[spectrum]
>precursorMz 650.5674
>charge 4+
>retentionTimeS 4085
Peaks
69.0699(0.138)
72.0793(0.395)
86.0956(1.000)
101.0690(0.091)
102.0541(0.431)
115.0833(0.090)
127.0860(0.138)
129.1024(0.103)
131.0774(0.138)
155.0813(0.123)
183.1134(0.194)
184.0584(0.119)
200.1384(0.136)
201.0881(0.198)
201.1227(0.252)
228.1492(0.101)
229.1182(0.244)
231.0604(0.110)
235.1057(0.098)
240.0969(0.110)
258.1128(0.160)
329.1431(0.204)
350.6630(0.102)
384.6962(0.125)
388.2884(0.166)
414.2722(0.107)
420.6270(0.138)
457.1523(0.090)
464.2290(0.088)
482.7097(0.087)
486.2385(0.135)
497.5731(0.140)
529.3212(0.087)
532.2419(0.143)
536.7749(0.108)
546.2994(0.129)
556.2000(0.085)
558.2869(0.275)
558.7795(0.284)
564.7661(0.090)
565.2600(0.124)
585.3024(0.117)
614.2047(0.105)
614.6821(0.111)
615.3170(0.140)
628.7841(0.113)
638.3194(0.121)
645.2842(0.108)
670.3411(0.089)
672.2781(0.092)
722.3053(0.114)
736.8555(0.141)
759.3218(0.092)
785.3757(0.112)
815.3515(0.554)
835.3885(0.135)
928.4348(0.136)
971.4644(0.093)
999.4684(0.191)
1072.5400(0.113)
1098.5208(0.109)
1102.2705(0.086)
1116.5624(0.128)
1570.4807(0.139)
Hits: unassigned
Neutral mass: 2598.240 Da

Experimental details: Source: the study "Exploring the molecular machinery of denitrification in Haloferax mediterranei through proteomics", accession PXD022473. Source species: Haloferax mediterranei ATCC 33500. Conditions of this sample: strain: R-4 (ATCC 33500); material: membrane fraction (detergent micelles); genotype: wild type; treatment: anaerobic with 50 mM nitrate (denitrifying); time: 6 days anaerobic incubation; medium: 20% salt water with 0.5% yeast extract; extract: Triton X-100 solubilised membrane proteins; method: reversed-phase peptide LC, positive ESI QTOF, Auto MS/MS. Peptides were produced with trypsin as the protease. Frag. method: CID.